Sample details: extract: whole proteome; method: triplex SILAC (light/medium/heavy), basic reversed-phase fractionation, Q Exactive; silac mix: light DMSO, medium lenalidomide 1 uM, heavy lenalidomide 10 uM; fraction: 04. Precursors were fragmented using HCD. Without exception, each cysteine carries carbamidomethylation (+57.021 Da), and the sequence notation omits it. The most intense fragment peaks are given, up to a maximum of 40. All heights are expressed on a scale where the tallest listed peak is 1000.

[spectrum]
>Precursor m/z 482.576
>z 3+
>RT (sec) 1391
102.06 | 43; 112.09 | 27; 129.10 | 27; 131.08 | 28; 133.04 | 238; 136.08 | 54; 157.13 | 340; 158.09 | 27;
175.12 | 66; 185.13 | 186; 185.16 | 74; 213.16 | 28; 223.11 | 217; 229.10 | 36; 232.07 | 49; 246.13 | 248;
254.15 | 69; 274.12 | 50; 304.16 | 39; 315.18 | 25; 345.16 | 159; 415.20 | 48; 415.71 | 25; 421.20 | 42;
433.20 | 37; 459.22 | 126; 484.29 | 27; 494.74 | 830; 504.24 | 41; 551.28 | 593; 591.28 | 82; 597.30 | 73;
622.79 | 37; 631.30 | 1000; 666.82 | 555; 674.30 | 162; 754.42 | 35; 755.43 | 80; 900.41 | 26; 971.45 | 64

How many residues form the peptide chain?
Its length is 13 residues.

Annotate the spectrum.
y1 +R = 175.12, y6 = 674.30, y7^2 +R = 415.71, y8^2 +S = 459.22, y9^2 +A = 494.74, y10^2 +I = 551.28, y11^2 +C = 631.30, y11^3 = 421.20, y12^2 +A = 666.82, b2 +LA = 185.13, b3 +C = 345.16, y1-17 = 158.09, y8-17 = 900.41, y9-17 = 971.45, y11-17^2 = 622.79, a2 = 157.13, internal AC = 232.07, internal CI-28 = 246.13, internal CI = 274.12, internal ASR = 315.18, immonium R-17 = 112.09, immonium C(cam) = 133.04

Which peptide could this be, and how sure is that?
  LACIASRPGQCGR [99%]